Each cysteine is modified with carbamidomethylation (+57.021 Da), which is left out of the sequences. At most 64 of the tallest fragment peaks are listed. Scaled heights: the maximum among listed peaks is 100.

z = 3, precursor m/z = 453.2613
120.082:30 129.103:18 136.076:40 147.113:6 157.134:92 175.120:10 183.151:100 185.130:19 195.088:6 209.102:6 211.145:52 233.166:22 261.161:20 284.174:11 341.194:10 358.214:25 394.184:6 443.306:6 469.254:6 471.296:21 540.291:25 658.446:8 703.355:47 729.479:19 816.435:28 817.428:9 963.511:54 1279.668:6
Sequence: ALPIFLYAQGHK (moderate); or AIPIFLYAQGHK (very low)
Precursor neutral mass: 1356.762 Da
Fragment matches (top candidate): Imm-F (120.082) | y1-18 (129.103) | Imm-Y (136.076) | y1 (147.113) | a2 (157.134) | internal LP-28 (183.151) | b2 (185.130) | internal GH (195.088) | internal LP (211.145) | internal IF-28 (233.166) | internal IF (261.161) | y2 (284.174) | y3 (341.194) | internal PIF (358.214) | internal AQGH (394.184) | y4 (469.254) | internal LPIF (471.296) | y5 (540.291) | y6 (703.355) | y7 (816.435) | y8 (963.511)

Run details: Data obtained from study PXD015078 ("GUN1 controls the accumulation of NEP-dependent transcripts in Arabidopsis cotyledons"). Species of origin: Arabidopsis thaliana. Recorded for this sample: strain: Col-0; genotype: wild type; material: seedlings (cotyledons); treatment: lincomycin; time: 6 days after sowing; extract: soluble protein fraction. The digestion used trypsin. Mass spectrometer: Q Exactive.